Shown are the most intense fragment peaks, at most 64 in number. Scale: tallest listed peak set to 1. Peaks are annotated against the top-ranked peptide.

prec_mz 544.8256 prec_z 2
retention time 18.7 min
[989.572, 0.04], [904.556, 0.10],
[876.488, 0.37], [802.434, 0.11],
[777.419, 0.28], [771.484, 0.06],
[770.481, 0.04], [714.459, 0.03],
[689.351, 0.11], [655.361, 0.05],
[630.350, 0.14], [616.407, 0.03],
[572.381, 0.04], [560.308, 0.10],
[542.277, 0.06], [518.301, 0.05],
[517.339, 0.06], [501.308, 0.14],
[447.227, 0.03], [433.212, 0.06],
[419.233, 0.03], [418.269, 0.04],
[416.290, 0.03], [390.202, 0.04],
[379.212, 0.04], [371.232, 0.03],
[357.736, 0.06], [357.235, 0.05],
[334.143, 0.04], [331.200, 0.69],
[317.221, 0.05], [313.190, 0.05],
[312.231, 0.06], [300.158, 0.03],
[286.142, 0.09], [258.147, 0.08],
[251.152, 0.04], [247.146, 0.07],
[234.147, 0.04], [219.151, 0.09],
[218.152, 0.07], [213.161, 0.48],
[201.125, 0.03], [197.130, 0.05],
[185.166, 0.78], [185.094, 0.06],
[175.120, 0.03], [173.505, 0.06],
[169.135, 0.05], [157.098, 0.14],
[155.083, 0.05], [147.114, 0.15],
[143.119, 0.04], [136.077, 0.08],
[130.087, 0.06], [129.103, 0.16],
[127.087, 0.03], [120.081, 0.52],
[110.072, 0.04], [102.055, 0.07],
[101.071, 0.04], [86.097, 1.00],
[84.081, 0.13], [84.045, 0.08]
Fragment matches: 147.114 [y1], 234.147 [y2], 331.200 [y3], 501.308 [y5], 630.350 [y6], 777.419 [y7], 876.488 [y8], 989.572 [y9], 213.161 [b2], 312.231 [b3], 129.103 [y1-H2O], 130.087 [y1-NH3], 313.190 [y3-H2O], 185.166 [a2], 157.098 [int. PS-CO], 185.094 [int. PS], 219.151 [int. VF-CO], 247.146 [int. VF], 300.158 [int. EGI], 334.143 [int. FEG], 433.212 [int. VFEG], 447.227 [int. FEGI], 84.045 [E-H2O immonium], 84.081 [K-NH3 immonium], 86.097 [L/I immonium], 102.055 [E immonium], 120.081 [F immonium]
Suggested sequence: VIVFEGIPSK
Match confidence: confident
Modified residues: none
Monoisotopic mass: 1087.6277 Da
Share of listed intensity explained: 74%
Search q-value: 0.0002
From protein: Translation initiation factor RLI1 (RLI1, Q03195)
Organism: Saccharomyces cerevisiae
Order not fixed by the main ion series: G6-I7

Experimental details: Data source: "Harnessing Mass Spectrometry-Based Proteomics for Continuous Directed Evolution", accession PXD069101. The sample originates from Saccharomyces cerevisiae. For digestion, trypsin was used. Peptides were fragmented with HCD.